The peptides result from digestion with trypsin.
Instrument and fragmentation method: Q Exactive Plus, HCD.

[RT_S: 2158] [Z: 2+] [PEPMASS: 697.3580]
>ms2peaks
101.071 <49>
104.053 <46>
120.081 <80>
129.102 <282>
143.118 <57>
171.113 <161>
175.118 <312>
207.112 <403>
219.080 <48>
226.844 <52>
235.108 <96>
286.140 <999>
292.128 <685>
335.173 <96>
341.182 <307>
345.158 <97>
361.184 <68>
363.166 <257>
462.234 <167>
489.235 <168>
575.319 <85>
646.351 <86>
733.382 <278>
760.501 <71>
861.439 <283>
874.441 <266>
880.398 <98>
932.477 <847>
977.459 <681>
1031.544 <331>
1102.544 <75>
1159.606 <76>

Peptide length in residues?
It has 14 residues.

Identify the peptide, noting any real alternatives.
SFGAVAQSALTADR [secure]

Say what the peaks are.
  175.118 y(1)+
  361.184 y(3)+
  575.319 y(5)+
  646.351 y(6)+
  733.382 y(7)+
  861.439 y(8)+
  1031.544 y(10)+
  1159.606 y(12)+
  235.108 b(2)+
  292.128 b(3)+
  363.166 b(4)+
  462.234 b(5)+
  932.477 b(10)+
  345.158 b(4)-H2O+
  207.112 a(2)+
  335.173 a(4)+
  143.118 AV-CO internal
  171.113 AV internal
  101.071 imm. Q
  120.081 imm. F

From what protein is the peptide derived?
7-cyano-7-deazaguanine synthase (queC, B8H3X3), residues 79 to 92.

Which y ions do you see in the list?
y1, y3, y5, y6, y7, y8, y10 and y12.

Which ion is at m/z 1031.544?
The peak at m/z 1031.544 is assigned to y(10)+, which represents the last 10 residues (VAQSALTADR), charge 1+.

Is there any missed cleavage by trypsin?
Missed cleavages: none.